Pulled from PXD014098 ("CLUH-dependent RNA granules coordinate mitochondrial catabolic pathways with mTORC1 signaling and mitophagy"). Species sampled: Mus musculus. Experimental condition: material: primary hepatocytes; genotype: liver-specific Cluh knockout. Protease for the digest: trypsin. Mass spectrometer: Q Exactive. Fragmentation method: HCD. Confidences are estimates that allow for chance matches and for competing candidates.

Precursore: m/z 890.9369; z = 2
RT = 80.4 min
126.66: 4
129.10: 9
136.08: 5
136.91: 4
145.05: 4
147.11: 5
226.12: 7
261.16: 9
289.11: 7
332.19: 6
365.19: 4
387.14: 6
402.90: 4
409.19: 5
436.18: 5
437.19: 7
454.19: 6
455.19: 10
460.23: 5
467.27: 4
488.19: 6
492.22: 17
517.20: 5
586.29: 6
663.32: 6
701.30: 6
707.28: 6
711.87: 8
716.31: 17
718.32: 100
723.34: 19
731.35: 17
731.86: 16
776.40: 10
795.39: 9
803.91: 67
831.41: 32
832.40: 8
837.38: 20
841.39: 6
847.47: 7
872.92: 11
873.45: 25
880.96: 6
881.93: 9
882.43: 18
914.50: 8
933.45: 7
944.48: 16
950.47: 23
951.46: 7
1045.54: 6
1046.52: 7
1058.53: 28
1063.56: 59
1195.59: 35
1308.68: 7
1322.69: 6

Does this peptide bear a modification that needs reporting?
Yes, this peptide carries carbamidomethylation on C13.

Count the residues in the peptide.
It has 16 residues.

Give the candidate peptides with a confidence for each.
SSPSNIHNILPEC(+57.02)ANK
Probability: 99%

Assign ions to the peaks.
mz,ion
718.32,y6
803.91,y14++
1063.56,b10
1195.59,y10
831.41,y7
1058.53,y9
950.47,b9
837.38,b8
723.34,b7
882.43,p-NH3++
492.22,y4
944.48,y8
455.19,b5-H2O
261.16,y2
129.10,y1-H2O
881.93,p-H2O++
795.39,y14-NH3++
711.87,y12++
1046.52,b10-NH3
1308.68,y11
933.45,b9-NH3
332.19,y3
701.30,y6-NH3
387.14,internal PEC(+57.02)
663.32,internal PSNIHN
586.29,b6
1045.54,b10-H2O
147.11,y1
365.19,internal NIH

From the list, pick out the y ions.
y1, y2, y3, y4, y6, y7, y8, y9, y10, y11, y12 and y14.